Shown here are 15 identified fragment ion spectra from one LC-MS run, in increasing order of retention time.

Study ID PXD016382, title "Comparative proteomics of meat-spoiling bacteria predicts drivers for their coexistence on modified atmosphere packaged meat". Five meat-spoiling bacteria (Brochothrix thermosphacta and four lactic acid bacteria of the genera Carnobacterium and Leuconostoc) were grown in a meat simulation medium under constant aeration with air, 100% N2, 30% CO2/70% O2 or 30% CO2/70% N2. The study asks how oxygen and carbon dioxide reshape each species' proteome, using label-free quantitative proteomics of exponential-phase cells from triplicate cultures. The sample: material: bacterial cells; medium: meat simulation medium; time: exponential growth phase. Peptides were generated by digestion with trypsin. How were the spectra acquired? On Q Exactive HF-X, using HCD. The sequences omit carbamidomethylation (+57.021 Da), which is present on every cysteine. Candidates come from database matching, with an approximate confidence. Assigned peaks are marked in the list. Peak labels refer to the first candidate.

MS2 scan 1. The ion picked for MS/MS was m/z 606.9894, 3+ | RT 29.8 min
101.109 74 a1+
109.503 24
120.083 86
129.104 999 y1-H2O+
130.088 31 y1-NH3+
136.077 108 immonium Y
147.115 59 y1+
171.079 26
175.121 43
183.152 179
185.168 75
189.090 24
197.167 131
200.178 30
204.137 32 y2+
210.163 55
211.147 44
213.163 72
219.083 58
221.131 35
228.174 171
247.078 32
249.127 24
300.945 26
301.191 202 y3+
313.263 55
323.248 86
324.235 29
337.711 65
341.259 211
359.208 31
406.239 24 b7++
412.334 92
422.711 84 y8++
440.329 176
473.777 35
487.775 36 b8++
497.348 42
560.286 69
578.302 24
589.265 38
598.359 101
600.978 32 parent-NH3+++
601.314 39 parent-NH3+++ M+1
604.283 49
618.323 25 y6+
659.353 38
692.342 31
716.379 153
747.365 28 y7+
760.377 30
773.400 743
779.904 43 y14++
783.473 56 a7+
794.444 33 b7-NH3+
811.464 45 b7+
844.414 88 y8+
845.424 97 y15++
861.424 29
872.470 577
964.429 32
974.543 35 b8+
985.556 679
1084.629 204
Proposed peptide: KMIRPANYPEDTTPGK as its M+1 isotope
Confidence: 0.99
Calculated mass: 1816.9142 Da; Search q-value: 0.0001

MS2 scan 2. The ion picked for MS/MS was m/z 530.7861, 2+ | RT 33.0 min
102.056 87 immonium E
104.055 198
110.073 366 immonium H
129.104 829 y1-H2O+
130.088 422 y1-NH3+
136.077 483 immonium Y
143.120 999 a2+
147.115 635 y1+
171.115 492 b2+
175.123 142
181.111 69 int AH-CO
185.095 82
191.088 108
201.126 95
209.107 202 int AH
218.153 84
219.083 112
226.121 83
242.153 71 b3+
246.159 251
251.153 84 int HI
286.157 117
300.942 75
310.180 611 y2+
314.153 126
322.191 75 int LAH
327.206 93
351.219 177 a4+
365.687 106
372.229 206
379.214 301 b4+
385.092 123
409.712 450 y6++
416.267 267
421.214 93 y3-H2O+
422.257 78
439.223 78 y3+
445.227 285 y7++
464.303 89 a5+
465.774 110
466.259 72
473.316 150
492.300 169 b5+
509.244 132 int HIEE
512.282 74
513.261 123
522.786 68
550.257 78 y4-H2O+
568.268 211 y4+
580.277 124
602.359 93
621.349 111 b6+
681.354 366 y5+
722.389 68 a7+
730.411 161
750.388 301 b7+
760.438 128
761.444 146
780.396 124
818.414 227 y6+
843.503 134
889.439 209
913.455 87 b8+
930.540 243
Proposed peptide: GLAHIEEYK as its M+1 isotope
Confidence: 0.99
Calculated mass: 1058.5397 Da; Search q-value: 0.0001

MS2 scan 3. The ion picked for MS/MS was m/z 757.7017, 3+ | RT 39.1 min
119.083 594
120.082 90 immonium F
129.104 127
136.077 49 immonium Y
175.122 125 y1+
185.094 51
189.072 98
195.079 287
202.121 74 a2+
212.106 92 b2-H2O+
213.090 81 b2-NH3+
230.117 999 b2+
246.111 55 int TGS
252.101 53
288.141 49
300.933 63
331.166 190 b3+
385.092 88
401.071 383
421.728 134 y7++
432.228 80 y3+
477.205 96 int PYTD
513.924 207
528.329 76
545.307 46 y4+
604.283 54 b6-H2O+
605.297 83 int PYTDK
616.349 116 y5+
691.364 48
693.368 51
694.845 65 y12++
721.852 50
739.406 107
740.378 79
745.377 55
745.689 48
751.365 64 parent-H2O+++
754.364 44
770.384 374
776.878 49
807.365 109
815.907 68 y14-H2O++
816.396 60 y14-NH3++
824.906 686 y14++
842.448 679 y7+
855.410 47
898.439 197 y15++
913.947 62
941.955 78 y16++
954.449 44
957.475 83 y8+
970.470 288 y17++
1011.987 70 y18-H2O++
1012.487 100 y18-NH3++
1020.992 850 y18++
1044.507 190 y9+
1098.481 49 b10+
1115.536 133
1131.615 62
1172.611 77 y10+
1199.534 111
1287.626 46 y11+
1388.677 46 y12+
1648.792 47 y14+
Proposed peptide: TQTGSFPYTDKSDPEAIQER as its M+1 isotope
Confidence: 0.99
Calculated mass: 2269.0499 Da; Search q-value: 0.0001

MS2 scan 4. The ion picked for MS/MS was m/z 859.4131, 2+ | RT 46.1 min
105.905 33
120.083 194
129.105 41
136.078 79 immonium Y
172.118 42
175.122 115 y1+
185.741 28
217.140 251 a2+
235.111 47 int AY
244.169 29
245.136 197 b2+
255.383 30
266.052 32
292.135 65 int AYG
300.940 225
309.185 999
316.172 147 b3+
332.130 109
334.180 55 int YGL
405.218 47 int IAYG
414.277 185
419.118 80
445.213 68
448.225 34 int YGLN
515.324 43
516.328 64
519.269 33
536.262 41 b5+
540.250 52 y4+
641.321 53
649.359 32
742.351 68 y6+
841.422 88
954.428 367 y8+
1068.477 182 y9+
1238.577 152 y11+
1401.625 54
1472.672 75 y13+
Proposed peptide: MIAYGLNPDTTYSDR as its M+1 isotope
Confidence: 0.99
Calculated mass: 1715.7825 Da; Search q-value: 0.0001

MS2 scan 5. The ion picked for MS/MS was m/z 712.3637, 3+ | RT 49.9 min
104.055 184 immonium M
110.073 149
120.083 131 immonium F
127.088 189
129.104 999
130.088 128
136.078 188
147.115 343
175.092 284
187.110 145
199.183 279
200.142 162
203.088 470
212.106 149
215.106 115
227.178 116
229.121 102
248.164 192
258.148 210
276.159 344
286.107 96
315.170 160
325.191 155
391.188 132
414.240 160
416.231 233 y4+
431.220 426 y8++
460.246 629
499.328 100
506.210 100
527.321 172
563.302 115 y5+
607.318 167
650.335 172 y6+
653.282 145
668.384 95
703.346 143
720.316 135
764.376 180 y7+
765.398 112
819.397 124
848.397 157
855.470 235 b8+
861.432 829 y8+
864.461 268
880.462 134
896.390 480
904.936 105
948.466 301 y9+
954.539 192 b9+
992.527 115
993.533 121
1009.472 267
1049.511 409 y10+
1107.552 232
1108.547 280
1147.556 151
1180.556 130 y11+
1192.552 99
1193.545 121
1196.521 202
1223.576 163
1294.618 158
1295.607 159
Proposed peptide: LKNGDIVDVMTSPNSFGPSR as its M+1 isotope
Confidence: 0.85
Calculated mass: 2133.0525 Da; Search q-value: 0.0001

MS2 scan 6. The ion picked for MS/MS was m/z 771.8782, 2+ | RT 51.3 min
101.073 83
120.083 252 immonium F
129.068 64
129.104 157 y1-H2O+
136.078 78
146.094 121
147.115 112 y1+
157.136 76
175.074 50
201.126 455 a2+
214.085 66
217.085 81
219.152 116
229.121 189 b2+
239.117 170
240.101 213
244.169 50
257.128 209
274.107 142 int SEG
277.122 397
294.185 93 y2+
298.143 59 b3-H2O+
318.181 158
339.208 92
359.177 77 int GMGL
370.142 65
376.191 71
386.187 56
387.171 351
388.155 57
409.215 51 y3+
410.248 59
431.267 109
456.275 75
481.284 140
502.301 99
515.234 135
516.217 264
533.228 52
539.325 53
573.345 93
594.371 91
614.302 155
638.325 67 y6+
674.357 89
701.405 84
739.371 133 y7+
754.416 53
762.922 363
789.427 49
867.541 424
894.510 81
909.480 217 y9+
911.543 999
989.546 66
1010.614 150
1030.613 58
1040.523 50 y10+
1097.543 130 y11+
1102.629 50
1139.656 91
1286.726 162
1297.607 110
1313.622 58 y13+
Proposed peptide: DISEGMGLTSAADFK as its M+1 isotope
Confidence: 0.99
Calculated mass: 1540.7079 Da; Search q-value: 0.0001

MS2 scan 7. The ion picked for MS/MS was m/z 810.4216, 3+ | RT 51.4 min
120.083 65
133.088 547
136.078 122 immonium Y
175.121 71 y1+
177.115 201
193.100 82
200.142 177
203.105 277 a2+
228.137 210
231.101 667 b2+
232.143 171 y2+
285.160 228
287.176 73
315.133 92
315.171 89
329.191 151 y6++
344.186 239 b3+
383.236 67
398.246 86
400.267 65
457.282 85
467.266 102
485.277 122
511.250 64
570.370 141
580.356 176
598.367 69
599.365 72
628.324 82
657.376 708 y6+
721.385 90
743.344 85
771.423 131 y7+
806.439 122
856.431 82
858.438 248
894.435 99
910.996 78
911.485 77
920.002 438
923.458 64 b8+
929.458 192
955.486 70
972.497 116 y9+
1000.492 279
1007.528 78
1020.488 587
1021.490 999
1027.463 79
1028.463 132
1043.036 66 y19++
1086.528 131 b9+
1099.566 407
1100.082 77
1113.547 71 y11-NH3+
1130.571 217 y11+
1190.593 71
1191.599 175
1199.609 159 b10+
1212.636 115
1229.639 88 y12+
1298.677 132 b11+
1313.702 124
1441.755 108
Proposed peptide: TEIIDVDHYIVGTNSNPNTIGR as its M+1 isotope
Confidence: 0.99
Calculated mass: 2427.2030 Da; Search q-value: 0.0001

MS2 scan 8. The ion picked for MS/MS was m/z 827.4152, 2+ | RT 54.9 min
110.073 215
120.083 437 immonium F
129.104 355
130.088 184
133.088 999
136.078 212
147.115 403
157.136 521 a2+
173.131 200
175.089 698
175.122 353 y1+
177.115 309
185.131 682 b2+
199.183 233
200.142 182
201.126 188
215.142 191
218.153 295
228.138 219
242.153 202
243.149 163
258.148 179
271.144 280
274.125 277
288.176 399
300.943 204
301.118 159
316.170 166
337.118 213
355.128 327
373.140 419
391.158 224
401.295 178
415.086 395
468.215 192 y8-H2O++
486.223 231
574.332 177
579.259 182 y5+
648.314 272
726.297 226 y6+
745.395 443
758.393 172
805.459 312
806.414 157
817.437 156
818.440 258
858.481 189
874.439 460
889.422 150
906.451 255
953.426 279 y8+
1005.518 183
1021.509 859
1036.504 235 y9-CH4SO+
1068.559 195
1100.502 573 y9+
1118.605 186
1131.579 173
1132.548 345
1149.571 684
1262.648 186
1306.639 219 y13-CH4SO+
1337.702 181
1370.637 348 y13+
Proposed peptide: AIVGGGVFNLM(+15.99)SDMAR
Confidence: 0.85
Calculated mass: 1652.8014 Da; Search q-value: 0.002; Specificity: one end was not made by the enzyme

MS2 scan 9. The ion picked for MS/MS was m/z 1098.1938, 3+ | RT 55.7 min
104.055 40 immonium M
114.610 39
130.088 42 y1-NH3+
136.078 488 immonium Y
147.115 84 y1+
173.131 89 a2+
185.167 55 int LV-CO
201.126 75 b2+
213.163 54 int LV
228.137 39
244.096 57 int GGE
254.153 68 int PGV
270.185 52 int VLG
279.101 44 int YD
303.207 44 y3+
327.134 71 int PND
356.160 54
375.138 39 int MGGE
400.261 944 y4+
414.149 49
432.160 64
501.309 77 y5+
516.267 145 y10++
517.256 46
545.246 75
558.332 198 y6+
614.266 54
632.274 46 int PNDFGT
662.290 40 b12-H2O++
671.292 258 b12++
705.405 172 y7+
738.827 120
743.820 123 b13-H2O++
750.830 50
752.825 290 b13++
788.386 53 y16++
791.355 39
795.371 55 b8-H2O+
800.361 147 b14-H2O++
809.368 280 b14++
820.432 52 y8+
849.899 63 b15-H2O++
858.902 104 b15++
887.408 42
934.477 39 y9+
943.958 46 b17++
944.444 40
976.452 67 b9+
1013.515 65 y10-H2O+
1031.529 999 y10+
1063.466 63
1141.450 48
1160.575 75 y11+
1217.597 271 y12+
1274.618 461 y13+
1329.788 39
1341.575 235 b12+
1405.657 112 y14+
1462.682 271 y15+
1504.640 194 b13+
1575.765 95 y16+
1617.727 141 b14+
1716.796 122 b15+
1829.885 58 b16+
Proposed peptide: TVTTEHGSYSYDYLVLGMGGEPNDFGTPGVK as its M+1 isotope
Confidence: 0.99
Calculated mass: 3290.5078 Da; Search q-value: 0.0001

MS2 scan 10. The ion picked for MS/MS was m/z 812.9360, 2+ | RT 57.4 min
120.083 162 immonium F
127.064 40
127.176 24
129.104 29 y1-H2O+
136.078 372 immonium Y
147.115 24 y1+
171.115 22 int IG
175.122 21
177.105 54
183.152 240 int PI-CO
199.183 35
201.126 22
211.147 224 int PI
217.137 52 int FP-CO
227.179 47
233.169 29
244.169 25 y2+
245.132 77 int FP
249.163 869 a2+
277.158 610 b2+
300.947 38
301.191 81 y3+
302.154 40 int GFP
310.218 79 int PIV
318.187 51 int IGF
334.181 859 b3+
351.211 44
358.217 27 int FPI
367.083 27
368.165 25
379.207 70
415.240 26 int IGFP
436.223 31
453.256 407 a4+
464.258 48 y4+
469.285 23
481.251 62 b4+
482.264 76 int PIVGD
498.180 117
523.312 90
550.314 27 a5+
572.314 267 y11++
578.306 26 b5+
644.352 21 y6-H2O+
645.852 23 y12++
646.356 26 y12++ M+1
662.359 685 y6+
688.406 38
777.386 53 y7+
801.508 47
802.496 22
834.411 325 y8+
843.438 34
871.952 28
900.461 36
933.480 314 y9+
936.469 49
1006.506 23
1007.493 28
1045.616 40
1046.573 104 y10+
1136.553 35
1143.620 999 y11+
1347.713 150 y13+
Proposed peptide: YIGFPIVGDPTYGPK as its M+1 isotope
Confidence: 0.99
Calculated mass: 1622.8344 Da; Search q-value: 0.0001

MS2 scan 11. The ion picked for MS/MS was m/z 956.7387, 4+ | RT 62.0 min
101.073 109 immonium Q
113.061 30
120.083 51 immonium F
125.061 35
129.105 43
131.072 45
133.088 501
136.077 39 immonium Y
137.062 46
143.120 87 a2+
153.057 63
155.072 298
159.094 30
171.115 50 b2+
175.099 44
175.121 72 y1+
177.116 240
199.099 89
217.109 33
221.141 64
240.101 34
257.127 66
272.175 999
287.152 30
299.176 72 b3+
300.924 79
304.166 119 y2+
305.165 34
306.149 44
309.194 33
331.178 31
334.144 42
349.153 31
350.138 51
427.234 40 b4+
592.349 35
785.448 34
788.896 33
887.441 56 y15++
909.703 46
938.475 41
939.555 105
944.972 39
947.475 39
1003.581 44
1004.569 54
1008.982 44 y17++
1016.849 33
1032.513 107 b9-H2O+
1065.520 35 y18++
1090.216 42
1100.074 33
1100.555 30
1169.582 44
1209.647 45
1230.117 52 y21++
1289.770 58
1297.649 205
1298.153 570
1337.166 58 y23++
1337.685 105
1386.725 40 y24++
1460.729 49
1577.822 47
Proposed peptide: GLQQQGYQFVTISELLENPAKPLHQYFGSEDER as its M+2 isotope
Confidence: 0.85
Calculated mass: 3820.8697 Da; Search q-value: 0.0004

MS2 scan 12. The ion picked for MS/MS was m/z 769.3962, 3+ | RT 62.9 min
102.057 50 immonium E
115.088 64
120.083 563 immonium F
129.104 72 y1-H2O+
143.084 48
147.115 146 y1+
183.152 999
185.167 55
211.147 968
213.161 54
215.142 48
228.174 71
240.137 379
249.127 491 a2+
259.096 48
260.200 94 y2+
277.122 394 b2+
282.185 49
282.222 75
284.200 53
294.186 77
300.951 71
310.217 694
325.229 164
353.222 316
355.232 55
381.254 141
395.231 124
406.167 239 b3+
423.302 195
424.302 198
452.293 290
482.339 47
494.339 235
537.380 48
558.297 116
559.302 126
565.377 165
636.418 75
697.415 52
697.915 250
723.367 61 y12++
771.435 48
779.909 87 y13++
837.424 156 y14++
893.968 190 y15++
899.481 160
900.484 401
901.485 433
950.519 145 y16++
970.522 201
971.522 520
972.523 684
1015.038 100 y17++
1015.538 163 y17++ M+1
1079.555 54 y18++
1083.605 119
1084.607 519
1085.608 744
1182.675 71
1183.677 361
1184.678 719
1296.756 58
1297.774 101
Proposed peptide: FEEILDINDHEFAVEMLLK as its M+1 isotope
Confidence: 0.95
Calculated mass: 2304.1348 Da; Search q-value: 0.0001

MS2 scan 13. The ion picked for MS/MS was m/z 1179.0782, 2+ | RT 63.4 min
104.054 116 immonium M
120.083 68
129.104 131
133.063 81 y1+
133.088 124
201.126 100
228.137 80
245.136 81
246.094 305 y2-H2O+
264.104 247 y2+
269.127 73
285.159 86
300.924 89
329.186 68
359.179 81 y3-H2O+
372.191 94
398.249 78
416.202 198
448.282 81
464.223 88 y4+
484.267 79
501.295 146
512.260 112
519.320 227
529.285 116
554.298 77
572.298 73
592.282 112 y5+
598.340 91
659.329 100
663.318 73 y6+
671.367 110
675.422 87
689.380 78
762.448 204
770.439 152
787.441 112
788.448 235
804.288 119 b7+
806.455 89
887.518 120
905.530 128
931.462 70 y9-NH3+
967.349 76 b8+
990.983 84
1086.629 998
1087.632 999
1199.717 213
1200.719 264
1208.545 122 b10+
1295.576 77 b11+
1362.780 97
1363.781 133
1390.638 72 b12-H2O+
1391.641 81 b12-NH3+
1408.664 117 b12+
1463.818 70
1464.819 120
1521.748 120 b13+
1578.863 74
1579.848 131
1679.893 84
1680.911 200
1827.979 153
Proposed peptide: GCNEEDVYKLSIITAAQSLMN as its M+1 isotope
Confidence: 0.99
Calculated mass: 2355.1086 Da; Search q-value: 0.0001

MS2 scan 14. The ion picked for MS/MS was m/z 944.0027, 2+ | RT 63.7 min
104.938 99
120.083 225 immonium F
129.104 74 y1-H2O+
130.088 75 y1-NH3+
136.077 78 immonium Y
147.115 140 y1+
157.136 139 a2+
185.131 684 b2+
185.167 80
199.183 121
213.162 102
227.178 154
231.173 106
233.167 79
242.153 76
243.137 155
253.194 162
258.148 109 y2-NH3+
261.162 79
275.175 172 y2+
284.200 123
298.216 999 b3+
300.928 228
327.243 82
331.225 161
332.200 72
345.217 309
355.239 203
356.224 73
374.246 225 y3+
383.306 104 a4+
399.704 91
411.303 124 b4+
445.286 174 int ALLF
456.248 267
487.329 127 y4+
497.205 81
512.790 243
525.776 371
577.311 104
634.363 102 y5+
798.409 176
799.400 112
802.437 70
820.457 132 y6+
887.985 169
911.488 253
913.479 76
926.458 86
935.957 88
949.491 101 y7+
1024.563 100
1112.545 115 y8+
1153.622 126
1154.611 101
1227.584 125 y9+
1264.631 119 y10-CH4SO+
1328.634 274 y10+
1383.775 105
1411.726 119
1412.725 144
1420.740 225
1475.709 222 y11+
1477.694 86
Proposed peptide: IALLFTDYEWM(+15.99)LVQK as its M+1 isotope
Confidence: 0.95
Calculated mass: 1884.9696 Da; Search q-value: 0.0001

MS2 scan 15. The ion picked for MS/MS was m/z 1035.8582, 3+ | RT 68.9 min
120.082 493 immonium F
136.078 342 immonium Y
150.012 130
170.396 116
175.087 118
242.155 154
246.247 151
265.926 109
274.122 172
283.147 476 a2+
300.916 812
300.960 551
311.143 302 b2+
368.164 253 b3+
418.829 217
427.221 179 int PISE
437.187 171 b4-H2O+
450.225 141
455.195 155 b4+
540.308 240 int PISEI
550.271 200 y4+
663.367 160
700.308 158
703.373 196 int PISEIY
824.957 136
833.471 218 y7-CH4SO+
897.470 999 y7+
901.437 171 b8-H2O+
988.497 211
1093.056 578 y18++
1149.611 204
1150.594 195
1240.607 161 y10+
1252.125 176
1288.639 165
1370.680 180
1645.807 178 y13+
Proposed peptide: FYGSFGFLPISEIYLEDDIPHIDM(+15.99)LR as its M+2 isotope
Confidence: 0.90
Calculated mass: 3102.5049 Da; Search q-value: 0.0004